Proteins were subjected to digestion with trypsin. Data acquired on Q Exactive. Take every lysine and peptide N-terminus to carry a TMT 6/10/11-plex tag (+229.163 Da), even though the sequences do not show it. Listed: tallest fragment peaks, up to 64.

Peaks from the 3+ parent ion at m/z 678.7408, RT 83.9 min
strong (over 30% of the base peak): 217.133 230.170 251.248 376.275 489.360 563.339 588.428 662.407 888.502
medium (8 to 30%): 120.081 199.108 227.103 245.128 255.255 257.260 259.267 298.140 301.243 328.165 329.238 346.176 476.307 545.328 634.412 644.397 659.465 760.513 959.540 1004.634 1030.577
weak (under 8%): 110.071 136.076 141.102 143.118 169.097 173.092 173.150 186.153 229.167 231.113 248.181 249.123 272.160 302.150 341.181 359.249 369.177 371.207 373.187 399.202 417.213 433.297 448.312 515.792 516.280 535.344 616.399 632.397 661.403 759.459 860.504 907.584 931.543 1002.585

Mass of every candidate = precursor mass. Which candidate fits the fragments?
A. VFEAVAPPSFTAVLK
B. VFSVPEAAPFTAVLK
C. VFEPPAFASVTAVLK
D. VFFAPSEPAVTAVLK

Best fit: B
b and y ion matches: 8 for A, 15 for B, 7 for C and 7 for D.

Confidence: very high, 99%
Peaks accounted for:
  662.407 b4
  489.360 y2
  563.339 b3
  376.275 y1
  588.428 y3
  230.170 cleaved tag
  217.133 int. PF-28
  888.502 b6
  328.165 int. PFT-18
  644.397 b4-18
  227.103 int. PE
  959.540 b7
  1030.577 b8
  760.513 y5
  659.465 y4
  634.412 a4
  476.307 b2
  329.238 b1
  545.328 b3-18
  245.128 int. PF
  298.140 int. PEA
  346.176 int. PFT
  120.081 Imm-F
  301.243 a1
  199.108 int. PE-28
  1004.634 y7
  417.213 int. APFT
  535.344 a3
  931.543 a7
  907.584 y6
  860.504 a6
  249.123 int. FT
  173.092 int. TA
  448.312 a2
  759.459 b5
  169.097 int. AP
  369.177 int. PEAA
  1002.585 a8
  272.160 int. TAV
  231.113 int. FT-18
  141.102 int. AP-28
  359.249 y1-17
  516.280 int. PFTAV